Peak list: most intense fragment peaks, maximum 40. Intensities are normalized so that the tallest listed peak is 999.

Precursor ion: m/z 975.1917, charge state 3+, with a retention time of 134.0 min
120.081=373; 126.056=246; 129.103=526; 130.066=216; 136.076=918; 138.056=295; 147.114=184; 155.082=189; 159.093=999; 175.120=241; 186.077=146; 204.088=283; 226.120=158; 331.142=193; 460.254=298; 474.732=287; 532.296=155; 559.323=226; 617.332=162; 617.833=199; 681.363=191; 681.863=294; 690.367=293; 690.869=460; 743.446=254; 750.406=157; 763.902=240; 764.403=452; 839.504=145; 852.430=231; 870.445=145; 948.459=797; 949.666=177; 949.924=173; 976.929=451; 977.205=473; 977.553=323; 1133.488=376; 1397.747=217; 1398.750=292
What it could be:
* RVIIWGNHSSTQFPDASNAVAIVGGAQK [0.90]
Modifications: none
Formula: C129H203N39O39
Calculated mass: 2922.5100 Da
Error: +14.8 ppm
Explained intensity: 49%
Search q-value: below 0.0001
Residues whose order the peaks leave open: R1-I3, I4-S9, S10-Q12, P14-V20, A21-I22, G24-Q27
Peaks accounted for: 159.093 is W immonium; 129.103 is y1-H2O; 690.869 is y15-NH3++; 764.403 is y16-NH3++; 120.081 is F immonium; 460.254 is y5; 681.863 is b12-H2O++ M+1; 690.367 is b12++; 1398.750 is y15 M+1; 743.446 is y8; 763.902 is b13++; 852.430 is y25+++; 559.323 is y6; 1397.747 is y15; 617.833 is b11-H2O++ M+1; 681.363 is b12-H2O++; 147.114 is y1; 617.332 is b11-H2O++; 532.296 is b9++

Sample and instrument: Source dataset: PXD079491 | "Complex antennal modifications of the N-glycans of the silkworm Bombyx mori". The origin of the sample is Bombyx mori. Sample details: extract: HILIC glycopeptide enrichment, trypsin in-solution digest. Proteins were subjected to digestion with trypsin. The mass spectrometer used was Q Exactive HF, with HCD as the fragmentation method.